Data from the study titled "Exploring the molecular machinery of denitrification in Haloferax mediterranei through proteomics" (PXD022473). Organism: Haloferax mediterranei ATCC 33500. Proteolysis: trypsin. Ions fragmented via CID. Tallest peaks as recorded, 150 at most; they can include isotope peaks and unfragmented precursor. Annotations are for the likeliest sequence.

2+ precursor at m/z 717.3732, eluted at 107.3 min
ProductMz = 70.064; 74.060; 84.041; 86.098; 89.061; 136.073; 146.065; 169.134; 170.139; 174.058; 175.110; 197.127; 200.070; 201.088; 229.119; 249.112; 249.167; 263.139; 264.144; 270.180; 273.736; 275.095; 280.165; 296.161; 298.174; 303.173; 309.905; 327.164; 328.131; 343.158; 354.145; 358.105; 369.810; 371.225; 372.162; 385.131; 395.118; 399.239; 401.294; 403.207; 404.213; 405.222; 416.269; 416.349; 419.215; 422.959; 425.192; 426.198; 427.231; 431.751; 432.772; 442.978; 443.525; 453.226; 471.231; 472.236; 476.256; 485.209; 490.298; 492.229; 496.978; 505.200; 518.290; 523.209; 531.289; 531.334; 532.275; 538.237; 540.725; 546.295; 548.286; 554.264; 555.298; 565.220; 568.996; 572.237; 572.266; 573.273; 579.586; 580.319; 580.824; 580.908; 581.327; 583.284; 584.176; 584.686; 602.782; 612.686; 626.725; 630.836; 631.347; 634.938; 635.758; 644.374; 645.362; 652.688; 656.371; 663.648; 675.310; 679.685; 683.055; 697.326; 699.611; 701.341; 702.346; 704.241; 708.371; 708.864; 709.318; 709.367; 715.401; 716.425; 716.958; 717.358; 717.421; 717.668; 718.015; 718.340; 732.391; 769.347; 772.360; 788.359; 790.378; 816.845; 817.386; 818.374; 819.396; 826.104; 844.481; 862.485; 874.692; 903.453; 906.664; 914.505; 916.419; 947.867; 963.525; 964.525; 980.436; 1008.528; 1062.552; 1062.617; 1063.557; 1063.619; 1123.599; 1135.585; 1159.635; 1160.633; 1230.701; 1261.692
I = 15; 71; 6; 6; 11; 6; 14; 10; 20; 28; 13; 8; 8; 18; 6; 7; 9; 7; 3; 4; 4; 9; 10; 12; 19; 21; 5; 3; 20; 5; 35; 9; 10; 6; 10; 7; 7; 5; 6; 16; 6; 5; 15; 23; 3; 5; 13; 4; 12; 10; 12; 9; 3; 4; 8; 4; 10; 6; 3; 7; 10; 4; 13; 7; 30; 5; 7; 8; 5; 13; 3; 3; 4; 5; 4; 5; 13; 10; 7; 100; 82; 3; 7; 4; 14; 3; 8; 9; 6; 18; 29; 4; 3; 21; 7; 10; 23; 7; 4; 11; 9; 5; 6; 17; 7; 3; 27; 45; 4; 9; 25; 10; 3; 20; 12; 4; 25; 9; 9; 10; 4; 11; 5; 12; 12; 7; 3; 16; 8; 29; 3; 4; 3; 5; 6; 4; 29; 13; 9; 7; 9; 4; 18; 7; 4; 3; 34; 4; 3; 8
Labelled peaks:
303.173	y2 +QR
416.269	y3 +L
531.289	y4 +D
644.374	y5 +L
715.401	y6 +A
862.485	y7 +F
431.751	y7^2+
963.525	y8 +T
1159.635	y10 +PV
580.319	y10^2+
174.058	b1 +(+42.01)-M
372.162	b3 +TP
471.231	b4 +V
572.266	b5 +T
790.378	b7 +FA
903.453	b8 +L
399.239	y3-NH3
844.481	y7-H2O
354.145	b3-H2O
554.264	b5-H2O
701.341	b6-H2O
772.360	b7-H2O
146.065	a1
708.371	p-H2O^2+
708.864	p-NH3^2+
280.165	TPV-H2O internal
298.174	TPV internal
70.064	P immonium
74.060	T immonium
86.098	L/I immonium
472.236	b4 M+1
573.273	b5 M+1
580.824	y10^2+ M+1
581.327	y10^2+ M+2
702.346	b6-H2O M+1
709.367	p-NH3^2+ M+1
964.525	y8 M+1
1160.633	y10 M+1
Proposed sequence: (+42.01)-MTPVTFALDLQR
Match confidence: confident, 99%
Theoretical neutral mass: 1432.7384 Da | Precursor error: -4.6 ppm | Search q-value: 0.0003 | From protein: Poly(3-hydroxyalkanoate) polymerase subunit PhaC (phaC, I3R9Z4) | Protein's organism: Haloferax mediterranei | Precursor neutral mass: 1432.732 Da | Stretches of unproven order: Q11-R12